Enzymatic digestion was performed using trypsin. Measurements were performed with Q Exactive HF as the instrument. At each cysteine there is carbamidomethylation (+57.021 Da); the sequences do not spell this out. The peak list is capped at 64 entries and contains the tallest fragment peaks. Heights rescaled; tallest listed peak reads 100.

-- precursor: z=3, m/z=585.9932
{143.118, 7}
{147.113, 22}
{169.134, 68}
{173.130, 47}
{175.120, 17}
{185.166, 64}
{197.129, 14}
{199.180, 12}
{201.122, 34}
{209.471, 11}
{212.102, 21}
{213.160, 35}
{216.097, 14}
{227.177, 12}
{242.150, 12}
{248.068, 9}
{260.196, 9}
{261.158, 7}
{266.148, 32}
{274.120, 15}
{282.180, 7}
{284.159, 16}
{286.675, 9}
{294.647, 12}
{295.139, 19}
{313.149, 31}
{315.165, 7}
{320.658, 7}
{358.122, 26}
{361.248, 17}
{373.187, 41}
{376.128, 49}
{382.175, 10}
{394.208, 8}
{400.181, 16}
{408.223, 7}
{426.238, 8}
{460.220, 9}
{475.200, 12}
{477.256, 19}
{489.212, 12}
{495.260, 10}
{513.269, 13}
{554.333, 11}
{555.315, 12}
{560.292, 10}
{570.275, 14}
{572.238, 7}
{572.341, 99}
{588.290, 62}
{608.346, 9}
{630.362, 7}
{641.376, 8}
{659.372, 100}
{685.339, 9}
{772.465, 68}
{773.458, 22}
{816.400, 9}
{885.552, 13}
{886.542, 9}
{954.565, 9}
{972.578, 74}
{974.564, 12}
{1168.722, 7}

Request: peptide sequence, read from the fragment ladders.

Precursor at m/z 585.9932 and 3+, hence neutral mass 1754.958 Da.

The y-ion series, read from the C-terminus, with a start of 19.018 (water plus a proton):
y1 147.113: +128.095 = K
y2 260.196: +113.083 = L/I
y3 361.248: +101.052 = T
y5 572.341: +211.093 = perhaps N + P (order unknown)
y6 659.372: +87.031 = S
y7 772.465: +113.093 = L/I
y8 885.552: +113.087 = L/I
y9 972.578: +87.026 = S
Interval from the last y ion to the full peptide (MH+): 783.39 = residues not identified by this step

b series | from N-terminus | start H+ (1.007):
b2 213.160: +212.153 = perhaps L/I + V (order unknown)
b3 373.187: +160.027 = C(+57.02)
b4 460.220: +87.033 = S
b5 588.290: +128.070 = Q
b6 685.339: +97.049 = P

Between the cleavages of b 685.339 and y 972.578, by the precursor mass: 99.06 = V

Reading, N- to C-terminus: <gap 212.153>CSQPVSLLS<gap 211.093>TLK (unresolved stretches are given as masses). L stands for leucine or isoleucine, which have the same mass.

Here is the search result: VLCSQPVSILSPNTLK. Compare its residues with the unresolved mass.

212.153: VL, 212.152 by calculation
211.093: PN, 211.096 by calculation
Peptide mass: 1754.960 Da (calculated).

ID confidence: firm, 99%
Fragment assignments: {"147.113": "y(1) +K", "260.196": "y(2) +L", "361.248": "y(3) +T", "572.341": "y(5) +PN", "286.675": "y(5)++", "659.372": "y(6) +S", "772.465": "y(7) +L", "885.552": "y(8) +I", "972.578": "y(9) +S", "213.160": "b(2) +VL", "373.187": "b(3) +C", "460.220": "b(4) +S", "588.290": "b(5) +Q", "685.339": "b(6) +P", "554.333": "y(5)-H2O", "555.315": "y(5)-NH3", "954.565": "y(9)-H2O", "570.275": "b(5)-H2O", "185.166": "a(2)", "169.134": "PV-CO internal", "173.130": "SI-CO internal", "197.129": "PV internal", "199.180": "IL-CO internal", "201.122": "SI internal", "212.102": "PN internal", "216.097": "SQ internal", "227.177": "IL internal", "248.068": "CS internal", "266.148": "PVS-H2O internal", "284.159": "PVS internal", "295.139": "SQP-H2O internal", "313.149": "SQP internal", "358.122": "CSQ-H2O internal", "376.128": "CSQ internal", "400.181": "SPNT internal", "426.238": "PNTL internal", "489.212": "LCSQ internal"}